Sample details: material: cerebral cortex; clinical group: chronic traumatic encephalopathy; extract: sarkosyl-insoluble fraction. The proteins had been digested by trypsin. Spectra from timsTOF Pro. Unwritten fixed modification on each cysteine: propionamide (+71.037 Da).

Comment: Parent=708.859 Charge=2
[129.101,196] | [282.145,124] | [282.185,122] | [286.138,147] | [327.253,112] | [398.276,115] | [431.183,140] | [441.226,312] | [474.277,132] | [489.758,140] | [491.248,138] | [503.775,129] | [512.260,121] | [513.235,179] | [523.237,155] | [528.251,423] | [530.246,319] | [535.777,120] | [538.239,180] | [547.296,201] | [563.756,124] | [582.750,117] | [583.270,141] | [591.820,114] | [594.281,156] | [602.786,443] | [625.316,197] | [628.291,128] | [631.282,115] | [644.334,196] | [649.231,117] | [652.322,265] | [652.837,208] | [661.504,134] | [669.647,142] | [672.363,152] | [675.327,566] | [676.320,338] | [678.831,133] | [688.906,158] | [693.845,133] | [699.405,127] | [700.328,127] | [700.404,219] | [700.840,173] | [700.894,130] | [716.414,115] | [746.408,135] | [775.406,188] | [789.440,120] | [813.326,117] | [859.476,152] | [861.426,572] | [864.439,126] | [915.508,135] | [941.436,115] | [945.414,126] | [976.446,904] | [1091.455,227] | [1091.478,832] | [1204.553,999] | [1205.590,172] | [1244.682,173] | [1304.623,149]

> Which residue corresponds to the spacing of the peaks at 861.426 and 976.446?
The peaks are 115.020 apart, matching asparagine (N) with deamidation with residue mass 115.027.

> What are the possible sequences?
IVLDN[+0.9840]SVFSEHR (very strong)

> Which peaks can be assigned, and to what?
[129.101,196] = unknown | [282.145,124] = unknown | [282.185,122] = unknown | [286.138,147] = unknown | [327.253,112] = unknown | [398.276,115] = unknown | [431.183,140] = unknown | [441.226,312] = y3 | [474.277,132] = unknown | [489.758,140] = unknown | [491.248,138] = unknown | [503.775,129] = unknown | [512.260,121] = unknown | [513.235,179] = unknown | [523.237,155] = unknown | [528.251,423] = y4 | [530.246,319] = unknown | [535.777,120] = unknown | [538.239,180] = unknown | [547.296,201] = unknown | [563.756,124] = unknown | [582.750,117] = unknown | [583.270,141] = unknown | [591.820,114] = unknown | [594.281,156] = y10-NH3 2+ | [602.786,443] = y10 2+ | [625.316,197] = b6-H2O | [628.291,128] = unknown | [631.282,115] = unknown | [644.334,196] = unknown | [649.231,117] = unknown | [652.322,265] = y11 2+ | [652.837,208] = unknown | [661.504,134] = unknown | [669.647,142] = unknown | [672.363,152] = unknown | [675.327,566] = y5 | [676.320,338] = unknown | [678.831,133] = unknown | [688.906,158] = unknown | [693.845,133] = unknown | [699.405,127] = unknown | [700.328,127] = unknown | [700.404,219] = unknown | [700.840,173] = unknown | [700.894,130] = unknown | [716.414,115] = unknown | [746.408,135] = unknown | [775.406,188] = unknown | [789.440,120] = unknown | [813.326,117] = unknown | [859.476,152] = unknown | [861.426,572] = y7 | [864.439,126] = unknown | [915.508,135] = unknown | [941.436,115] = unknown | [945.414,126] = unknown | [976.446,904] = y8 | [1091.455,227] = unknown | [1091.478,832] = y9 | [1204.553,999] = y10 | [1205.590,172] = unknown | [1244.682,173] = unknown | [1304.623,149] = unknown

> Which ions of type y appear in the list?
y3, y4, y5, y7, y8, y9, y10 and y11.

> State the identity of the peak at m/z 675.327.
m/z 675.327 is due to y5, that is, the last 5 residues (FSEHR), charge 1+.

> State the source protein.
Clathrin heavy chain 2 (CLTCL1, P53675), residues 1011 to 1022; number of other genes with the same peptide: 1.

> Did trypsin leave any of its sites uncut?
Missed cleavages: none.